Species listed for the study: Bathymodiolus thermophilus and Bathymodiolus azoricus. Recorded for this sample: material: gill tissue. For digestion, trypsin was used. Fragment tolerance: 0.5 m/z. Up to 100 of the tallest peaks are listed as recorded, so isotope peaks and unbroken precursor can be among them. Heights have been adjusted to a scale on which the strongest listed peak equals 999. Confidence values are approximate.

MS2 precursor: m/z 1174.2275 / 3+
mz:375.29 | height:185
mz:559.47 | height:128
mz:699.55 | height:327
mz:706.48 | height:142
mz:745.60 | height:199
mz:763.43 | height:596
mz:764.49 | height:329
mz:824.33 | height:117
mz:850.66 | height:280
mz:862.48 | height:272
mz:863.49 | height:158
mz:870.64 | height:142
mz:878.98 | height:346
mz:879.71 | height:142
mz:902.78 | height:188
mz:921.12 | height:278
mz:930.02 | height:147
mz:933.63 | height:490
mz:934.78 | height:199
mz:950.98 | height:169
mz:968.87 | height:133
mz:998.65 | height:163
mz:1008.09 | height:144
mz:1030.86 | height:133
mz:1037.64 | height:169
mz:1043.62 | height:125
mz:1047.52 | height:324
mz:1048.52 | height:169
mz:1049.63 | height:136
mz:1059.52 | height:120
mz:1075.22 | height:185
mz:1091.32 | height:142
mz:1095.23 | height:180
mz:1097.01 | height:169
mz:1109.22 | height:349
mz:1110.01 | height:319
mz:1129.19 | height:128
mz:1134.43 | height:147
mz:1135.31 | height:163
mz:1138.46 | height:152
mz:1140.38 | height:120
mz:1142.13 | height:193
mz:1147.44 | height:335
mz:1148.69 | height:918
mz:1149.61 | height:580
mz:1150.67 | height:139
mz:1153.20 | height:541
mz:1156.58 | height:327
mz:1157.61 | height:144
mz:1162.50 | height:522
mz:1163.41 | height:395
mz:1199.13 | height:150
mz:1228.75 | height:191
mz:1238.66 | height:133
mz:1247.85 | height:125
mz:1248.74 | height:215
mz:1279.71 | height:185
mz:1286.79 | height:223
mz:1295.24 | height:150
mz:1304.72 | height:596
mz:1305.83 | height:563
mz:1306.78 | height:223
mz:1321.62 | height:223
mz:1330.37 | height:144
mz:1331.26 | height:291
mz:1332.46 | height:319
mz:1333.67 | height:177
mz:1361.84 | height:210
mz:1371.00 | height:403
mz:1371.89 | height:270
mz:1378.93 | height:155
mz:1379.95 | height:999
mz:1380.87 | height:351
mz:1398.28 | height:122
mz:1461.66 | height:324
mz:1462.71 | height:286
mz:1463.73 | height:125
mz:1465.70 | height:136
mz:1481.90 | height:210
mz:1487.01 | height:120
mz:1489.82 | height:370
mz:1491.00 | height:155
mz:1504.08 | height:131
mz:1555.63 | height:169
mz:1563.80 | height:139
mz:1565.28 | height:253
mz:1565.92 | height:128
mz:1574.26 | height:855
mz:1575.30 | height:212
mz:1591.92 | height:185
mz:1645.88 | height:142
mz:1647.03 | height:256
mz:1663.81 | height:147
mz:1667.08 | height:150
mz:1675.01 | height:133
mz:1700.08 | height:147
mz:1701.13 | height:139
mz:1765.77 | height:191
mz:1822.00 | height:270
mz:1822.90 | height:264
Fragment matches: 375.29 y3, 559.47 y5, 706.48 y6, 763.43 y7, 862.48 y8, 933.63 y9, 1148.69 y11, 1304.72 y13, 1489.82 y15, 745.60 y15(2+), 850.66 y17(2+), 878.98 y18(2+), 1030.86 y21(2+), 1095.23 y22(2+), 1675.01 y33(2+), 1162.50 b11, 1461.66 b14, 1663.81 b16, 1109.22 b22(2+), 1330.37 b27(2+), 1379.95 b28(2+), 1481.90 b30(2+), 950.98 b19-H2O(2+), 1047.52 b10 or y10, 1228.75 b25-H2O(2+) or y25-H2O(2+), 764.49 y7+i, 863.49 y8+i, 934.78 y9+i, 1149.61 y11+i, 1163.41 b11+i, 1305.83 y13+i, 1462.71 b14+i, 1491.00 y15+i
Top candidate: TAGHPEYGYADGIETTTGPLGQGVTNAVGM[+15.9949]AIAER
Confidence: 99%
Mods: oxidation on M30
Elemental formula: C150H234N42O54S
Calculated mass: 3519.6576 Da
Intensity explained: 45%
Backbone bonds with an ion: 16 of 34
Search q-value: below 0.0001
Stretches of unproven order: T1-A2, G3-D11, G12-I13, P19-L20, G21-Q22, G23-V24, T25-N26, A31-I32, A33-R35